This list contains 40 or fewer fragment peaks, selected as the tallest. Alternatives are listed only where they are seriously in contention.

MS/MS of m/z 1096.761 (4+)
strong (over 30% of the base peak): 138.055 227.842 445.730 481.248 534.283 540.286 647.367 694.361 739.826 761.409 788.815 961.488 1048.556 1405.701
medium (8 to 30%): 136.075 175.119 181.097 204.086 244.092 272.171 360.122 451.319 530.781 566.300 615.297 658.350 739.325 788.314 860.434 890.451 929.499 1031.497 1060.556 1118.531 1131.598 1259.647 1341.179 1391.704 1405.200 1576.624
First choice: [TMTpro]-NDINEAVALLTNERPGLDYGGYEPM[Oxidation]DSGGGPS[Phospho]PGPGGGPR
Reliability: highly likely, 90%
Formula: C177[13C]7H285N50[15N]2O68PS
Monoisotopic mass: 4383.0076 Da
Share of listed intensity explained: 62%
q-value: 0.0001
Organism: Homo sapiens
Order taken from the database: N1-D2, L9-R14, P15-E23, P24-S32, P33-G34, P35-G38
Fragment assignments: 136.08 immonium Y; 175.12 y1; 244.09 int. NE; 272.17 y2; 360.12 int. PM[Oxidation]D; 534.28 b2; 540.29 y6; 647.37 b3; 694.36 y8; 739.33 y17-H3PO4²⁺; 739.83 y17-H3PO4²⁺ M+1; 761.41 b4; 788.31 y17²⁺; 788.82 y17²⁺ M+1; 860.43 y10-H3PO4; 890.45 b5; 929.50 b14²⁺; 961.49 b6; 1031.50 y13-H3PO4; 1060.56 b7; 1118.53 y14-H3PO4; 1131.60 b8; 1405.20 b23²⁺

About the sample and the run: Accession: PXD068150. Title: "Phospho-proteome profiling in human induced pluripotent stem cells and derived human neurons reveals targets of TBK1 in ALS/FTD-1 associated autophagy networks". The sample analysed here came from Homo sapiens. The proteins had been digested by trypsin. The method of fragmentation was HCD.